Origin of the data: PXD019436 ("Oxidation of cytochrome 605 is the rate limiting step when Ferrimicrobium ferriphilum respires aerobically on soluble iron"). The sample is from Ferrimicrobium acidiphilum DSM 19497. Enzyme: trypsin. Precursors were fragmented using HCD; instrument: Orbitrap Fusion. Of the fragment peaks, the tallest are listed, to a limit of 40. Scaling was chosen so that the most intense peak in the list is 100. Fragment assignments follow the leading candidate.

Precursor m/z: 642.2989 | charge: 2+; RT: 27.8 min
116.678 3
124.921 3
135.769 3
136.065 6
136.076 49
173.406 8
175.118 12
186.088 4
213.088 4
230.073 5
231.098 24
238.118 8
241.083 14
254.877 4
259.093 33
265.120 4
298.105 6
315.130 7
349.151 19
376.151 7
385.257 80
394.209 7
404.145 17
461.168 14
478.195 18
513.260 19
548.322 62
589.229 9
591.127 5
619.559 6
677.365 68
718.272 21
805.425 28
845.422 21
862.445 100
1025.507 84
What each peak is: 175.118: y1, 385.257: y3, 548.322: y4, 677.365: y5, 805.425: y6, 862.445: y7, 1025.507: y8, 513.260: y8 2+, 259.093: b2, 394.209: y6-H2O 2+, 845.422: y7-NH3, 241.083: b2-H2O, 404.145: b3-H2O, 461.168: b4-H2O, 589.229: b5-H2O, 718.272: b6-H2O, 231.098: a2, 186.088: int GQ, 315.130: int GQE, 349.151: int YGQ, 478.195: int EYGQ, 136.076: immonium Y
First choice: EEYGQEYPLR - 0.99
Modified residues: none; Calculated monoisotopic mass: 1282.5830 Da; Backbone bonds with an ion: 7 of 9; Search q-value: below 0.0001; Protein: SnoaL-like domain protein (FEAC_10700, A0A0D8FV33); Protein's organism: Ferrimicrobium acidiphilum